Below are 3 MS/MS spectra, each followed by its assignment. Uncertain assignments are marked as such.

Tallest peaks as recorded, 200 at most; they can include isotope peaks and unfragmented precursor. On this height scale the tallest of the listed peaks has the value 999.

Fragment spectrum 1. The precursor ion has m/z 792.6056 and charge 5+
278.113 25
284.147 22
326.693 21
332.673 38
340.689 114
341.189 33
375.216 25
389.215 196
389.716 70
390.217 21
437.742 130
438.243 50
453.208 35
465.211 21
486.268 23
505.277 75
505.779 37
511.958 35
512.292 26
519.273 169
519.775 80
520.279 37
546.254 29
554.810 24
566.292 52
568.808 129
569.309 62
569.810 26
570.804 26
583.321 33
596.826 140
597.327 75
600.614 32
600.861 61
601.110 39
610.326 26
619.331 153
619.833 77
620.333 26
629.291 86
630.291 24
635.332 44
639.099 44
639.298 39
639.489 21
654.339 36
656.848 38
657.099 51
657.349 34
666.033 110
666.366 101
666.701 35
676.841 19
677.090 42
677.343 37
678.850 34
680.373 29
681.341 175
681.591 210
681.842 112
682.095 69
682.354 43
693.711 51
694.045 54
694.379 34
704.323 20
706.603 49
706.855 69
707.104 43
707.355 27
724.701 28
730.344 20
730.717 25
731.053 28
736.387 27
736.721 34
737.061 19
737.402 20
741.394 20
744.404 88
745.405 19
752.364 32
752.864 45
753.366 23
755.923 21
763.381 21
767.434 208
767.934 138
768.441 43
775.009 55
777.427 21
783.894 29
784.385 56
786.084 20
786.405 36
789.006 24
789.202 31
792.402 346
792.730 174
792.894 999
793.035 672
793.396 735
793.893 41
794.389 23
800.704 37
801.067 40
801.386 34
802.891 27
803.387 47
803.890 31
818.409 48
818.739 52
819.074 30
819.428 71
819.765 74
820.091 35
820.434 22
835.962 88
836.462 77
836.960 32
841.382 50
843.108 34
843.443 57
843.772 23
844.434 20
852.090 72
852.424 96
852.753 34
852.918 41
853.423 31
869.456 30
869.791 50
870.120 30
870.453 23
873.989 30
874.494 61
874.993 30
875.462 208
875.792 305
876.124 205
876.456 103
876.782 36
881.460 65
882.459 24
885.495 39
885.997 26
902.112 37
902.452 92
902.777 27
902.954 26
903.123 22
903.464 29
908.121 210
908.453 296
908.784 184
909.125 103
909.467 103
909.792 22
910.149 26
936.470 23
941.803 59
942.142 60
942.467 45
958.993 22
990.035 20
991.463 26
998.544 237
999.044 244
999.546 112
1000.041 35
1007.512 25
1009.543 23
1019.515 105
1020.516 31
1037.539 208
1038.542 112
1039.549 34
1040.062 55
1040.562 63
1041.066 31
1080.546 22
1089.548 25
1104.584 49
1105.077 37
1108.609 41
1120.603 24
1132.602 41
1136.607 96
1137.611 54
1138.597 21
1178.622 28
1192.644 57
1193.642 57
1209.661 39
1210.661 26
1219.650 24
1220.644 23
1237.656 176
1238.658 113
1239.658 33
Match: no reliable match

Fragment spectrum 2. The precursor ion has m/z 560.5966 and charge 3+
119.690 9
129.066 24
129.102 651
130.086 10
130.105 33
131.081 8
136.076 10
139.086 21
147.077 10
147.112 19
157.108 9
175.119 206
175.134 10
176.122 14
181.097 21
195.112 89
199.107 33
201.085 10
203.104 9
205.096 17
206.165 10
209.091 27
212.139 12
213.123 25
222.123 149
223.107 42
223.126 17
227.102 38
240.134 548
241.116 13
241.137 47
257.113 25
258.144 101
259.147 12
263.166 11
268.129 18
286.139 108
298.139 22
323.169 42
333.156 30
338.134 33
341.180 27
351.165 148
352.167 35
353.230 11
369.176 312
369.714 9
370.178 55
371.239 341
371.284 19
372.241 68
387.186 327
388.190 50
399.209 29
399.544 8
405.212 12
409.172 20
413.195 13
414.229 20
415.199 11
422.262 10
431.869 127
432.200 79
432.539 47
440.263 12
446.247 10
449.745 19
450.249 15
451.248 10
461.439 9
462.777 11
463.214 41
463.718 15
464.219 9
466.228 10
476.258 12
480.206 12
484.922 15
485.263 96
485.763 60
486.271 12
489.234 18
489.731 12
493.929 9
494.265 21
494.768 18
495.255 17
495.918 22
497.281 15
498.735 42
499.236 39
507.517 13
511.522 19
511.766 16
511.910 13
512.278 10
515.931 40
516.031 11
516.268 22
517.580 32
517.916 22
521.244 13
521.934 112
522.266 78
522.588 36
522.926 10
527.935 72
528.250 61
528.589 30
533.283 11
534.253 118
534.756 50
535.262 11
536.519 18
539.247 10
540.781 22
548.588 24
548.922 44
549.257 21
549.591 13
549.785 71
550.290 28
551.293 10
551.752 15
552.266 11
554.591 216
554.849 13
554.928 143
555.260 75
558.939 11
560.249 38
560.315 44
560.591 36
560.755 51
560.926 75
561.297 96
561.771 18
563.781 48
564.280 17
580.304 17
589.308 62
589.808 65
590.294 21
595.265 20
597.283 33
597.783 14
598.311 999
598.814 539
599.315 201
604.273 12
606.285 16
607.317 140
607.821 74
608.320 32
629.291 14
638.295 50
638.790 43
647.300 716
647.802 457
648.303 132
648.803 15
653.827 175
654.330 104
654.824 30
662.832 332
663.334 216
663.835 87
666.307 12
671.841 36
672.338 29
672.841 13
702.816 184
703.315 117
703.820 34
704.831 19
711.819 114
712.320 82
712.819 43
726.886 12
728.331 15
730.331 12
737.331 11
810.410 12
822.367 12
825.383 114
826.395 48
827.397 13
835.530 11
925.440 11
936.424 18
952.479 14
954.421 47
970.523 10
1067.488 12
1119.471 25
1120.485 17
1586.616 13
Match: EKEPEAASSRGS[Phospho]PVR, probability 0.90
Intensity explained: 65% | Bond coverage: 9 of 14 | Source protein: Ubiquitin carboxyl-terminal hydrolase 39 (Usp39, Q3TIX9) | Species: Mus musculus | Stretches of unproven order: P4-E5, S8-R10, G11-S12, P13-V14
Assignments: 175.119 y(1) +R, 371.239 y(3) +PV, 595.265 y(5) +GS[Phospho], 463.214 y(8)++ +SSR, 498.735 y(9)++ +A, 1067.488 y(10) +A, 534.253 y(10)++, 647.300 y(12)++ +PE, 431.869 y(12)+++, 711.819 y(13)++ +E, 517.580 y(14)+++ +K, 258.144 b(2) +EK, 387.186 b(3) +E, 157.108 y(1)-H2O, 353.230 y(3)-H2O, 440.263 y(4)-H3PO4, 497.281 y(5)-H3PO4, 414.229 y(8)-H3PO4++, 449.745 y(9)-H3PO4++, 485.263 y(10)-H3PO4++, 549.785 y(11)-H3PO4++, 598.311 y(12)-H3PO4++, 638.295 y(12)-H2O++, 662.832 y(13)-H3PO4++, 702.816 y(13)-H2O++, 726.886 y(14)-H3PO4++, 240.134 b(2)-H2O, 241.116 b(2)-NH3, 369.176 b(3)-H2O, 466.228 b(4)-H2O, 666.307 b(6)-H2O, 606.285 b(12)-H3PO4++, 527.935 prec-H3PO4+++, 554.591 prec-H2O+++, 560.591 prec+++, 199.107 int(EP-CO), 201.085 int(EA), 209.091 int(EP-H2O), 227.102 int(EP), 298.139 int(PEA), 388.190 int(SSRG), 176.122 y(1) isotope, 241.137 b(2)-H2O isotope, 259.147 b(2) isotope, 370.178 b(3)-H2O isotope, 372.241 y(3) isotope, 432.200 y(12)+++ isotope, 432.539 y(12)+++ 2nd isotope, 450.249 y(9)-H3PO4++ isotope, 463.718 y(8)++ isotope, 464.219 y(8)++ 2nd isotope, 485.763 y(10)-H3PO4++ isotope, 486.271 y(10)-H3PO4++ 2nd isotope, 499.236 y(9)++ isotope, 517.916 y(14)+++ isotope, 534.756 y(10)++ isotope, 535.262 y(10)++ 2nd isotope, 550.290 y(11)-H3PO4++ isotope, 554.928 prec-H2O+++ isotope, 555.260 prec-H2O+++ 2nd isotope, 598.814 y(12)-H3PO4++ isotope, 599.315 y(12)-H3PO4++ 2nd isotope, 638.790 y(12)-H2O++ isotope, 647.802 y(12)++ isotope, 648.303 y(12)++ 2nd isotope, 648.803 y(12)++ 3rd isotope, 663.334 y(13)-H3PO4++ isotope, 663.835 y(13)-H3PO4++ 2nd isotope, 703.315 y(13)-H2O++ isotope, 703.820 y(13)-H2O++ 2nd isotope, 712.320 y(13)++ isotope, 712.819 y(13)++ 2nd isotope

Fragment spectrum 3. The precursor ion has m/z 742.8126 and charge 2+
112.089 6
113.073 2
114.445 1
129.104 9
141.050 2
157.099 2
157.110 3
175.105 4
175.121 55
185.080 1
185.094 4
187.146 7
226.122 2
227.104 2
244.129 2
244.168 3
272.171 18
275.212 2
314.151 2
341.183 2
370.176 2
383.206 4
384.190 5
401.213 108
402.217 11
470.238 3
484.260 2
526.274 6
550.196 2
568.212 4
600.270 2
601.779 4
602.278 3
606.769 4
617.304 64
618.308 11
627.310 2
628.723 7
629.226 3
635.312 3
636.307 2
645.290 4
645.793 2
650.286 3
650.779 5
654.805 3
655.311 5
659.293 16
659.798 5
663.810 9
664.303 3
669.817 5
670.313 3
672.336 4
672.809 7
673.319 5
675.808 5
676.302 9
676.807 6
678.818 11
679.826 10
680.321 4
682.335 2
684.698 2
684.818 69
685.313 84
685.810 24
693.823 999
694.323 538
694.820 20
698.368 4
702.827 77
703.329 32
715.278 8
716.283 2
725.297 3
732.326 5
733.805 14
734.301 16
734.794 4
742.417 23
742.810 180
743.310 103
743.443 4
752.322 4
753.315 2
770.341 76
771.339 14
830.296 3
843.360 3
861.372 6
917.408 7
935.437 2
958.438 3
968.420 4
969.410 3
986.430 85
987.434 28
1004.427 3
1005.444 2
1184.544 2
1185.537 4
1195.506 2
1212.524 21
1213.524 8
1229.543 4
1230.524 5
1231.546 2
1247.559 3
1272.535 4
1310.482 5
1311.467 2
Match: unknown

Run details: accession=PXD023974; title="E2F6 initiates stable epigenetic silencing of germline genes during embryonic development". Sample origin: Mus musculus. The instrument was Q Exactive Plus.